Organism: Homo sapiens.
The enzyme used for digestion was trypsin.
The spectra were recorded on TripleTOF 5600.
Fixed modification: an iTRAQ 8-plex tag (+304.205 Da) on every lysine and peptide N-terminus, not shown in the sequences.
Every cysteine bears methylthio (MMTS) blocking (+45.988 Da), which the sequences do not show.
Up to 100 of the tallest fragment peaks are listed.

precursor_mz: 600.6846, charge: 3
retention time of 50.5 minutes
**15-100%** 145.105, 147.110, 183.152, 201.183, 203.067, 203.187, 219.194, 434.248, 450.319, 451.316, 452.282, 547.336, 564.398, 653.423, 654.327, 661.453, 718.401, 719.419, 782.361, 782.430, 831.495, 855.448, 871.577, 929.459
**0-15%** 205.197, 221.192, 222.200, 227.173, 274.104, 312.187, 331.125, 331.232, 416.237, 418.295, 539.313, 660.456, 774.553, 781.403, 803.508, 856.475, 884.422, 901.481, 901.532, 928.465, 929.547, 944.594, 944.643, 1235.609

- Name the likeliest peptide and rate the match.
  FSDQFPLPLK
Conf.: high

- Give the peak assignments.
  451.32 y1, 564.40 y2, 661.45 y3, 331.23 y3^2, 774.55 y4, 871.58 y5, 452.28 b1, 539.31 b2, 654.33 b3, 929.46 b5, 331.13 internal-SDQ

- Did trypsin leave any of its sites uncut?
  Count: 0.

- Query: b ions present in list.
  b1, b2, b3 and b5.

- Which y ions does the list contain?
  y1, y2, y3, y4 and y5.

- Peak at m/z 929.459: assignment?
  That's b5 at m/z 929.459, in other words the first 5 residues (FSDQF), charge 1+.